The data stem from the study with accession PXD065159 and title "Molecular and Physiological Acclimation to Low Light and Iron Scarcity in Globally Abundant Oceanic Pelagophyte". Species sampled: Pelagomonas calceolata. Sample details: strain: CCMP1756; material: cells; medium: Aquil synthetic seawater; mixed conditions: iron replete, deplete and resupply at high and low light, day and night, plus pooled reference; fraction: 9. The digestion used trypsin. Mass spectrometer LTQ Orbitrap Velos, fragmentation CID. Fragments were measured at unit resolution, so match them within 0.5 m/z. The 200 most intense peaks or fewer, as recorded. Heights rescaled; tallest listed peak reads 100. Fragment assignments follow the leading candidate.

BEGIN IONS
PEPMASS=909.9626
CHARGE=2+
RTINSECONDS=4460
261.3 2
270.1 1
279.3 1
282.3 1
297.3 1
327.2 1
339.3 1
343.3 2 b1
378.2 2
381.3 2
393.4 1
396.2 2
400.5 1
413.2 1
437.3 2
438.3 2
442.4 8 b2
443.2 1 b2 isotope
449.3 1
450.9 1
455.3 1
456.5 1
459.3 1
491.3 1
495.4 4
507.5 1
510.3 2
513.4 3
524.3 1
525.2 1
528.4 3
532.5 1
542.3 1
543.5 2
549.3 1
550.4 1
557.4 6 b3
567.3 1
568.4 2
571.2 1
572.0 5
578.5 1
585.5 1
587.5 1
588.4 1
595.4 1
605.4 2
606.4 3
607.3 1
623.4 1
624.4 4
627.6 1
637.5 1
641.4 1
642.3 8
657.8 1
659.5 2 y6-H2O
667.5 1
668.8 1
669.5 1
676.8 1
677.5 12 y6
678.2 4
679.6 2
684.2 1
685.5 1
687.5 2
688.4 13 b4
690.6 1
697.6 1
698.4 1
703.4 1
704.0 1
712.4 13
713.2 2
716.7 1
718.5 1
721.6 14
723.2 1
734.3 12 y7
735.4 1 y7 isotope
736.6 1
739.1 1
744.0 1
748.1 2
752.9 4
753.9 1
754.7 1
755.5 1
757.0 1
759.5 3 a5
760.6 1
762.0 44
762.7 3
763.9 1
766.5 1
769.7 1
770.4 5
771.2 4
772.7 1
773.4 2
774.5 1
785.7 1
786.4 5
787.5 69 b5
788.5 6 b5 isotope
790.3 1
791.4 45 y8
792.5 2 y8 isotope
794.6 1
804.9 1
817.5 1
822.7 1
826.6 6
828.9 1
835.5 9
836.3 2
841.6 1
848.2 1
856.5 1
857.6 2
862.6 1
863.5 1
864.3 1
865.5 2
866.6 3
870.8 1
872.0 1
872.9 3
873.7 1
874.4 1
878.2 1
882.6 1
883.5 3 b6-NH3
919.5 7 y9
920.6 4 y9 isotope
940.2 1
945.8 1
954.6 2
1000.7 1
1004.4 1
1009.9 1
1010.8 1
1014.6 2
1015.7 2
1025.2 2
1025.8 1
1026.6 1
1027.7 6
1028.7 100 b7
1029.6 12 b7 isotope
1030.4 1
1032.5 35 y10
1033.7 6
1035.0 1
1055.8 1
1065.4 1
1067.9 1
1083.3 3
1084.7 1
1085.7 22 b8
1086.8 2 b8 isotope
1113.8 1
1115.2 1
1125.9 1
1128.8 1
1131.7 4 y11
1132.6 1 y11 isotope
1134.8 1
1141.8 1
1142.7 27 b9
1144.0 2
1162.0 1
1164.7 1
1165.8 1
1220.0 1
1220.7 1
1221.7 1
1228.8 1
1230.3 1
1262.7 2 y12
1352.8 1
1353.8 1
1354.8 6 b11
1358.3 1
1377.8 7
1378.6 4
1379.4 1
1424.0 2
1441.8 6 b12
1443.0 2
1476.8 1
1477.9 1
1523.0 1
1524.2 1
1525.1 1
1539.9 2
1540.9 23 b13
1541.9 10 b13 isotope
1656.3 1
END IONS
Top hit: (tmt)-LVDMVLQGGPDSVEM, 99%
Monoisotopic mass: 1817.9106 Da
Bond coverage: 12 of 14
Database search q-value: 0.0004
Organism: Pelagomonas calceolata
Order not shown by the fragments: P10-D11, E14-M15